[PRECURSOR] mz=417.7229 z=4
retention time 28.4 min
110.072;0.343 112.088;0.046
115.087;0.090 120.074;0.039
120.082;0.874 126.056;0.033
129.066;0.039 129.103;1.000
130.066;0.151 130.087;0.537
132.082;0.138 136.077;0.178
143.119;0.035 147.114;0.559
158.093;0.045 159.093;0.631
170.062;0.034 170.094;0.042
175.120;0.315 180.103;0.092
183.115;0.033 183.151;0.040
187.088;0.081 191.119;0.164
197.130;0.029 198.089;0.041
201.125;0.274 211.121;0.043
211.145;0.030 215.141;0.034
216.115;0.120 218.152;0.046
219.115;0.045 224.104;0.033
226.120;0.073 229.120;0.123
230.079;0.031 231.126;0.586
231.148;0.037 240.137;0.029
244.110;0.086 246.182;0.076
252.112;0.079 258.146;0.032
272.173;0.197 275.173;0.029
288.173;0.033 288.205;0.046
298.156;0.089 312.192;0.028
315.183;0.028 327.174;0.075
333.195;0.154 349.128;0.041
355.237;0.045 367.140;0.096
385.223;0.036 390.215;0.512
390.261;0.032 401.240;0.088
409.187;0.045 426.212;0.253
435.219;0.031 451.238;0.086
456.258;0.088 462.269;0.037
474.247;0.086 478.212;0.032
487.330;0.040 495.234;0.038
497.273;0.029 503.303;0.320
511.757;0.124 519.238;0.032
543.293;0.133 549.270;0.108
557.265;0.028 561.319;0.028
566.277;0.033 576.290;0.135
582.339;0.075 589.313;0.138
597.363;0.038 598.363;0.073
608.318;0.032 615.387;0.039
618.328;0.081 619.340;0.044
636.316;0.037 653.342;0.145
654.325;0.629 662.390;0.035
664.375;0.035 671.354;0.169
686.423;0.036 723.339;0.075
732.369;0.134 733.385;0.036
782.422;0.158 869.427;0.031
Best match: QSARLDKHNDLGWK (prob. 99%)
Theoretical neutral mass: 1666.8540 Da; Precursor error: +5.1 ppm; Intensity explained: 48%; Backbone bonds with an ion: 8 of 13; Protein match: TBC1 domain family member 14 (TBC1D14, Q9P2M4)
Assignments: 129.103 = y1-H2O, 159.093 = immonium W, 654.325 = b6-NH3, 147.114 = y1, 130.087 = y1-NH3, 390.215 = y3, 110.072 = immonium H, 503.303 = y4, 426.212 = b4-NH3, 671.354 = b6, 782.422 = b7-NH3, 333.195 = y2, 653.342 = b6-H2O, 732.369 = y6, 367.140 = int(HND), 456.258 = int(ARLD), 618.328 = y5, 327.174 = b6-H2O++, 112.088 = immonium R-NH3, 198.089 = b2-H2O, 495.234 = int(DKHN), 385.223 = int(RLD), 435.219 = y7++, 869.427 = y7, 315.183 = y2-H2O

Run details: Species of origin: Homo sapiens. Protein cleavage by trypsin. Note that fragmentation was by HCD.